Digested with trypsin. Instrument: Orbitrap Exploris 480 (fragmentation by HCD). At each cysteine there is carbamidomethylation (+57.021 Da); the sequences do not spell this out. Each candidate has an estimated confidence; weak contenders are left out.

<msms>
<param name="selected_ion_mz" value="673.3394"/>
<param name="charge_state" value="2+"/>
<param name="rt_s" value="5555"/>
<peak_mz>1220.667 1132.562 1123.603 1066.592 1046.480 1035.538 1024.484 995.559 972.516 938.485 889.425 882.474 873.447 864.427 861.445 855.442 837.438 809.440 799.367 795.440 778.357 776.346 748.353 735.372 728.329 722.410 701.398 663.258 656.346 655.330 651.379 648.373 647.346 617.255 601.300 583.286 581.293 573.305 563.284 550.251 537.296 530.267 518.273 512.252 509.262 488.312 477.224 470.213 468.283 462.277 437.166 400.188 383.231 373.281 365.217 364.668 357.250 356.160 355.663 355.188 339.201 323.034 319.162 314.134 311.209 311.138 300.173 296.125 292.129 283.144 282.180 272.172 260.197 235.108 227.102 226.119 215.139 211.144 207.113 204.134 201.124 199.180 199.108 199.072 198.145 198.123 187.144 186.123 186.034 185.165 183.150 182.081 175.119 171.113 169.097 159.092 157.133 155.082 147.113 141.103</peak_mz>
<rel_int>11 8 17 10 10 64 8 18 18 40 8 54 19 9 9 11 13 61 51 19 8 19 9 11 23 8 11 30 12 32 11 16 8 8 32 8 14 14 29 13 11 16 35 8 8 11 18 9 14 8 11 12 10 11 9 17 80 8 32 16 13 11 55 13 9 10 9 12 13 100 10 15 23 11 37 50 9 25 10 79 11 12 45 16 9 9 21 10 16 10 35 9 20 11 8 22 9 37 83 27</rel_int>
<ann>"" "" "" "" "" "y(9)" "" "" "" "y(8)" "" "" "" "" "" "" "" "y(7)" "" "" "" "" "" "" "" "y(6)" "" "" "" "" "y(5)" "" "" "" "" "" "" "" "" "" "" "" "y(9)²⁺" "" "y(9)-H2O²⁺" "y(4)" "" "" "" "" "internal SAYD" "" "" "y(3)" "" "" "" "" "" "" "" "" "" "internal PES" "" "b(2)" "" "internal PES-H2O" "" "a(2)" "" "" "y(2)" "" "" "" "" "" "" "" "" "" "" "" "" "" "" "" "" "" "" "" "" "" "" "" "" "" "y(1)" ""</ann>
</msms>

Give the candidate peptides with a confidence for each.
1. FYPESAYDLIK [secure, 99%]

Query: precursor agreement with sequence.
The mass error is +3.0 ppm, as the calculated m/z is 673.3374.

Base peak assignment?
Ion a(2) is the peak at m/z 283.144: the first 2 residues (FY), charge 1+, minus CO.

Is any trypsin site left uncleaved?
No missed sites.

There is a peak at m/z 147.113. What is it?
m/z 147.113 represents y(1), namely the last residue (K), charge 1+.